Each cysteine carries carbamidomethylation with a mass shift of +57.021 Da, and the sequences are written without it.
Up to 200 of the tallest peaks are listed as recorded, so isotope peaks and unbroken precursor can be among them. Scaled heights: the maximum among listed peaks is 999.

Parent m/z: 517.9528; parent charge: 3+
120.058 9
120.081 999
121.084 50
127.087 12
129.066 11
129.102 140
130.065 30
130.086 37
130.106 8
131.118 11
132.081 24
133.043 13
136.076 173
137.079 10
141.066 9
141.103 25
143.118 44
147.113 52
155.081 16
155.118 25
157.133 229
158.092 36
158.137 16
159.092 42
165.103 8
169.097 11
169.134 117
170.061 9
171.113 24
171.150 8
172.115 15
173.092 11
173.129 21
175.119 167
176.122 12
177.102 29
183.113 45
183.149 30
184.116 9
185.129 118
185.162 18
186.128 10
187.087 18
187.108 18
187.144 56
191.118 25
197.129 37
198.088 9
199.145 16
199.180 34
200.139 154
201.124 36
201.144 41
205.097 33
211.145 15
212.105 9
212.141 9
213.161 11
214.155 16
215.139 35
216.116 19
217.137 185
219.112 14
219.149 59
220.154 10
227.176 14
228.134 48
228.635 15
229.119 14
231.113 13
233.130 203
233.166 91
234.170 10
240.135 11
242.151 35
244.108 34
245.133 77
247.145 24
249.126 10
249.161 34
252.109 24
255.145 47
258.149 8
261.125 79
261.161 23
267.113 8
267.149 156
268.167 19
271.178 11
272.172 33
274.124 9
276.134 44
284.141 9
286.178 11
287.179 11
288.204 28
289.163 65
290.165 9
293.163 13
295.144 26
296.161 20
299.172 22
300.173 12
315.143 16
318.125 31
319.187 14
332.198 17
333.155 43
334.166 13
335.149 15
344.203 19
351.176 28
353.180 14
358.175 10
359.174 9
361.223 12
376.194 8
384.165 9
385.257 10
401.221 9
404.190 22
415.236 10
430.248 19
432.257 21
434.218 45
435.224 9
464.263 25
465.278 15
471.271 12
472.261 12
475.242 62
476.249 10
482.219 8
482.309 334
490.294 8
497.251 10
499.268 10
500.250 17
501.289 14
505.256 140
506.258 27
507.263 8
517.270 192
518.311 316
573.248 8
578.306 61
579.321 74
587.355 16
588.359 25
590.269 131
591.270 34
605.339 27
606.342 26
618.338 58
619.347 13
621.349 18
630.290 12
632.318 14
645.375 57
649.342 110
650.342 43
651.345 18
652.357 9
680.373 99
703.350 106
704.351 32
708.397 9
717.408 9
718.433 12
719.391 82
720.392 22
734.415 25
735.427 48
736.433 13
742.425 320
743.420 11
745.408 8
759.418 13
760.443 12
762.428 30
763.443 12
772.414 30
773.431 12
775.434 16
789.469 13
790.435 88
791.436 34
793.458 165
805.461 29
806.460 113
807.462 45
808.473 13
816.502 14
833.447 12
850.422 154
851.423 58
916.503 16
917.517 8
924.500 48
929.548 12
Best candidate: HNVLNALATIAVCR (confidence 0.99)
Theoretical neutral mass: 1550.8351 Da
Precursor error: +0.9 ppm
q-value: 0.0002
Neutral mass: 1550.837 Da
Peak labels: 133.043 (C(cam) immonium), 158.092 (y1-NH3), 175.119 (y1), 176.122 (y1 isotope), 252.109 (b2), 318.125 (y2-NH3), 335.149 (y2), 351.176 (b3), 434.218 (y3), 435.224 (y3 isotope), 464.263 (b4), 505.256 (y4), 506.258 (y4 isotope), 507.263 (y4 2nd isotope), 578.306 (b5), 618.338 (y5), 619.347 (y5 isotope), 621.349 (a6), 632.318 (b6-NH3), 649.342 (b6), 650.342 (b6 isotope), 651.345 (b6 2nd isotope), 680.373 (b13-H2O^2+), 719.391 (y6), 720.392 (y6 isotope), 745.408 (b7-NH3), 762.428 (b7), 772.414 (y7-H2O), 790.435 (y7), 791.436 (y7 isotope), 916.503 (b9-H2O)

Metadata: The protease used was trypsin. Peptides were fragmented with HCD and the spectra were recorded on Q Exactive HF.